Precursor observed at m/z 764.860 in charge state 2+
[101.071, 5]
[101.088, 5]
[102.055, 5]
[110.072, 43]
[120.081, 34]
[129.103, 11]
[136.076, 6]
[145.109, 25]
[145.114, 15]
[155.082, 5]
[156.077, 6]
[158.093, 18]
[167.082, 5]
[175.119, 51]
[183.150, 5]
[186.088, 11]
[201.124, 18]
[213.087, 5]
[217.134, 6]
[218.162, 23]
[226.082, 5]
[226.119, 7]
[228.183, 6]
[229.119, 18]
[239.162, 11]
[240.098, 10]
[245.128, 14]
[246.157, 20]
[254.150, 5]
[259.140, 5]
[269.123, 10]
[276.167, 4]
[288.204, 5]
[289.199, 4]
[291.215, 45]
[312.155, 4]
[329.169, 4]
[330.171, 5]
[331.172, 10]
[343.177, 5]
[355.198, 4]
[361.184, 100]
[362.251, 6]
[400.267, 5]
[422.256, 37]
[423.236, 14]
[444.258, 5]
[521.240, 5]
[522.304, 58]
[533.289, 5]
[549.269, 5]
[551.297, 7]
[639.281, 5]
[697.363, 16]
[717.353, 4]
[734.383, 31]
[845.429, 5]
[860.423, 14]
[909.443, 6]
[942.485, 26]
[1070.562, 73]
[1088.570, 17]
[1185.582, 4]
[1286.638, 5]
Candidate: [iTRAQ4plex]-TDPLGS[Phospho]PDVFTR - 0.99
PTMs: an iTRAQ 4-plex tag on the N-terminus and phosphorylation on S6
Chemical formula: C61[13C]3H102N16[15N]O24P
Theoretical neutral mass: 1527.7092 Da
Matched intensity: 54%
Backbone bonds with an ion: 7 of 11
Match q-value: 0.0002
Protein: Methyl-CpG-binding domain protein 5 (Mbd5, B1AYB6)
Organism: Mus musculus
Precursor neutral mass: 1527.705 Da
Residues whose order the peaks leave open: P3-S6, P7-D8
Peak annotations: immonium F (120.081); whole tag (145.109); y1-NH3 (158.093); y1 (175.119); int(DP) (213.087); a1 (218.162); b1 (246.157); y2-NH3 (259.140); y2 (276.167); int(PDV) (312.155); b2-H2O (343.177); b2 (361.184); y3 (423.236); y4 (522.304); b6-H3PO4 (697.363); y6-NH3 (717.353); y6 (734.383); y8-H3PO4 (860.423); b8-H3PO4 (909.443); y10-H3PO4 (1070.562); y11-H3PO4 (1185.582)

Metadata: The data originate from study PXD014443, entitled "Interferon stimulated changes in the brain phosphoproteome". The sample is from Mus musculus. The study asks how type I interferon (IFN-α) changes protein phosphorylation in the brain. Primary mouse microglia and astrocytes were treated with IFN-α for 0, 5, 15 and 30 min, and cerebella of transgenic GIFN39 mice with brain-targeted IFN-α production were compared with wild-type mice. Conditions were multiplexed with isobaric labels, and peptides were split into phospho-enriched and non-phosphorylated populations with HILIC fractionation. Conditions of this sample: material: primary astrocytes; extract: singly phosphorylated peptides; fraction: 2. The protease here was trypsin. Data were collected on Q Exactive.